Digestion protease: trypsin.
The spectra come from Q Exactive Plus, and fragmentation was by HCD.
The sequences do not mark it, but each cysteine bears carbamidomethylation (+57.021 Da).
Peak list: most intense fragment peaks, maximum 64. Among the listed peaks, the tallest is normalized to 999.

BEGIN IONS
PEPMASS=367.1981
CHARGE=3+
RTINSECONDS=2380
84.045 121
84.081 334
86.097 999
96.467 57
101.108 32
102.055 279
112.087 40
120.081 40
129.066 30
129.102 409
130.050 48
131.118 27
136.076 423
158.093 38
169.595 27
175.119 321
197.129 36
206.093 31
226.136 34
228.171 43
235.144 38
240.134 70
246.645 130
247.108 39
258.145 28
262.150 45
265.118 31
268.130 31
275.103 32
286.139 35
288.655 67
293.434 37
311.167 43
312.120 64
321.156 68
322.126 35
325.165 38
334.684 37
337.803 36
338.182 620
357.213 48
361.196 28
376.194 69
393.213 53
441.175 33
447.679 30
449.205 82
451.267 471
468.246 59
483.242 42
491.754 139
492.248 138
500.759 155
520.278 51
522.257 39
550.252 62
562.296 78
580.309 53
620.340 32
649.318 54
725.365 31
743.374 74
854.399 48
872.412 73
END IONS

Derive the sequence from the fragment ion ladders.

The 3+ precursor at m/z 367.1981 corresponds to a neutral mass of 1098.572 Da.

Series: y; read from: C-terminus; start: water plus a proton (19.018):
y1 175.119: +156.101 = R
y2 338.182: +163.063 = Y
y3 451.267: +113.085 = L/I
y4 580.309: +129.042 = E
y5 743.374: +163.065 = Y
y6 872.412: +129.038 = E
Last y -> MH+ (whole peptide): 227.17 = a gap consistent with K + V

b ladder from the N-terminus, baseline proton = 1.007:
b2 228.171: +227.164 = a gap consistent with K + V
b3 357.213: +129.042 = E
b4 520.278: +163.065 = Y
b5 649.318: +129.040 = E
What is left from the last b ion to MH+ less water: 432.25 = an unread stretch

From these steps alone: [227.164]EYELYR. Mass does not tell L from I, so L stands for either.

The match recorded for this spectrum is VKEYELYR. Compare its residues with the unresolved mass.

VK weighs 227.163, for the gap of 227.164.
The whole peptide comes to 1098.571 Da, against 1098.572 measured.

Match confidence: near certain, 99%
Fragment annotation: 84.045 E-H2O immonium | 84.081 K-NH3 immonium | 86.097 L/I immonium | 101.108 K immonium | 102.055 E immonium | 112.087 R-NH3 immonium | 136.076 Y immonium | 158.093 y1-NH3 | 169.595 y2²⁺ | 175.119 y1 | 226.136 y3²⁺ | 228.171 b2 | 240.134 internal KE-H2O | 258.145 internal KE | 321.156 y2-NH3 | 325.165 b5²⁺ | 338.182 y2 | 357.213 b3 | 361.196 precursor-H2O³⁺ | 451.267 y3 | 491.754 y7-H2O²⁺ | 492.248 y7-NH3²⁺ | 500.759 y7²⁺ | 520.278 b4 | 550.252 internal KEYE | 562.296 y4-H2O | 580.309 y4 | 649.318 b5 | 725.365 y5-H2O | 743.374 y5 | 854.399 y6-H2O | 872.412 y6